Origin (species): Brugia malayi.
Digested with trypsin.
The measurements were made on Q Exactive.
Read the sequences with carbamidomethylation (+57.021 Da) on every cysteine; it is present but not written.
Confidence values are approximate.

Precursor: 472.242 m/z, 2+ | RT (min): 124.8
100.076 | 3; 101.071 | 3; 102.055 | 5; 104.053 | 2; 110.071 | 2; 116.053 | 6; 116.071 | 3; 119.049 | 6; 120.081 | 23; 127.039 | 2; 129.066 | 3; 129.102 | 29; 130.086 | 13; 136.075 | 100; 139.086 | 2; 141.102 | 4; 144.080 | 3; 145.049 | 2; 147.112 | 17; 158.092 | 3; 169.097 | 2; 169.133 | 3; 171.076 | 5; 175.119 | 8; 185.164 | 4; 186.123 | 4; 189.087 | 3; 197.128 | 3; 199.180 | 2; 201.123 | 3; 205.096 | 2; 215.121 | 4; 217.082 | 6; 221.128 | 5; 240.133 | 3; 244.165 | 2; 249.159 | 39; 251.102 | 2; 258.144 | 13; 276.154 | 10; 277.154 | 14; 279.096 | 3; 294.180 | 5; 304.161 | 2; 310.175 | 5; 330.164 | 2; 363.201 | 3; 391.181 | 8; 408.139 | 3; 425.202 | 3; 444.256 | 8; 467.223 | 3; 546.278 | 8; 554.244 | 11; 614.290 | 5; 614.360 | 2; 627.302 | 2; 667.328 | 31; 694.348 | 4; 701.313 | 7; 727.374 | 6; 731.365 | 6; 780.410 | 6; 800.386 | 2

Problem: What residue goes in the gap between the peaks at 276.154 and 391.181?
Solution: The difference is 115.027, which corresponds to aspartate (D), residue mass 115.027.

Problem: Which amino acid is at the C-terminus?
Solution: K = lysine.

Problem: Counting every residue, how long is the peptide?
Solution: Its length is 7 residues.

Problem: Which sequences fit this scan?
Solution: {"YLLYDEK": 0.99}

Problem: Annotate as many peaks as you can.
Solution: immonium E at 102.055 | y1-H2O at 129.102 | y1-NH3 at 130.086 | immonium Y at 136.075 | y1 at 147.112 | a2 at 249.159 | int. YD-CO at 251.102 | y2-H2O at 258.144 | y2 at 276.154 | b2 at 277.154 | int. YD at 279.096 | y3 at 391.181 | int. YDE at 408.139 | y4 at 554.244 | y5 at 667.328 | y6 at 780.410

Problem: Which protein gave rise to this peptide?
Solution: Bm5654, isoform c (Bm5654, A0A1P6C580), residues 473 to 479 (other genes whose proteins hold it: 1).

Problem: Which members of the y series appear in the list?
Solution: y1, y2, y3, y4, y5 and y6.

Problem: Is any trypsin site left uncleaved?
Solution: Zero missed sites.

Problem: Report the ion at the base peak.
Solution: Peak at m/z 136.075, assigned immonium Y: the immonium ion of tyrosine.